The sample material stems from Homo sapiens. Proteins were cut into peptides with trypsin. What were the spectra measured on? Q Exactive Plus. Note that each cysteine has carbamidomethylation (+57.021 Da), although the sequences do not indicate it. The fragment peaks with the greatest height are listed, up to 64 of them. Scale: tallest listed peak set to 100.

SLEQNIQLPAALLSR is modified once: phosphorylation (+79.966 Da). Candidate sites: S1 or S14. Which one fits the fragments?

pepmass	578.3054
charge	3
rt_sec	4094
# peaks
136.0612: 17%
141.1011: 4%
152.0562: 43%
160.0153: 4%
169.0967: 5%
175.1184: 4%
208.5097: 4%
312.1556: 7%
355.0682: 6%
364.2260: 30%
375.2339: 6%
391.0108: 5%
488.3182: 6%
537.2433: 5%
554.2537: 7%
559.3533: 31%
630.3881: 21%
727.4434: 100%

The answer is S1, corresponding to S[+79.9663]LEQNIQLPAALLSR. y7++ at 364.2260, y5 at 559.3533 and y7 at 727.4434 can be explained by S1 but not by S14.

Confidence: almost certain
Assigned peaks:
727.44: y7
559.35: y5
364.23: y7++
630.39: y6
554.25: b5-H3PO4
312.16: b3-H3PO4
375.23: y3
488.32: y4
169.10: internal PA
175.12: y1
141.10: internal PA-CO